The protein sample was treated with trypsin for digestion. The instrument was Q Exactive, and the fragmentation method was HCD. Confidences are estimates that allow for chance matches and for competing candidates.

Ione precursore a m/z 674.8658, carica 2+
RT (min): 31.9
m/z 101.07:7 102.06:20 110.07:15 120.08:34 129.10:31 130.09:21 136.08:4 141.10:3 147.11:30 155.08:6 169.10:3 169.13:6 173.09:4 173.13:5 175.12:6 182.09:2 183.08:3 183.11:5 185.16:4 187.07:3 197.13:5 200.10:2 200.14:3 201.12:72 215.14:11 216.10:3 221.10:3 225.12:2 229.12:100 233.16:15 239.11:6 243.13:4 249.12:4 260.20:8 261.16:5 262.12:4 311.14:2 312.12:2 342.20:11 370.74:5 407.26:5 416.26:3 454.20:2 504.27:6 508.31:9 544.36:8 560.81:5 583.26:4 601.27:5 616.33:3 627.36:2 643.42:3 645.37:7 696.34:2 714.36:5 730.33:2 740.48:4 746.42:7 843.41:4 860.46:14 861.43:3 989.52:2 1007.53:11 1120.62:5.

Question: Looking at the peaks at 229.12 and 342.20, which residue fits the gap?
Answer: The distance between the peaks is 113.08, which fits the residue mass of leucine or isoleucine (L/I), 113.08.

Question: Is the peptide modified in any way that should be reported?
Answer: Modifications to report: none.

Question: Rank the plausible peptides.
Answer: VELFNTHTFIK
Chance of being right: 0.99

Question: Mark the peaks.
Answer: [(147.11, "y1"), (260.20, "y2"), (407.26, "y3"), (508.31, "y4"), (645.37, "y5"), (746.42, "y6"), (860.46, "y7"), (1007.53, "y8"), (504.27, "y8^2"), (1120.62, "y9"), (560.81, "y9^2"), (229.12, "b2"), (342.20, "b3"), (129.10, "y1-H2O"), (130.09, "y1-NH3"), (627.36, "y5-H2O"), (989.52, "y8-H2O"), (201.12, "a2"), (215.14, "int(EL-CO)"), (216.10, "int(NT)"), (221.10, "int(TH-H2O)"), (225.12, "int(EL-H2O)"), (233.16, "int(LF-CO)"), (239.11, "int(TH)"), (243.13, "int(EL)"), (249.12, "int(TF)"), (261.16, "int(LF)"), (262.12, "int(FN)"), (454.20, "int(NTHT)"), (102.06, "Imm-E"), (110.07, "Imm-H"), (120.08, "Imm-F")]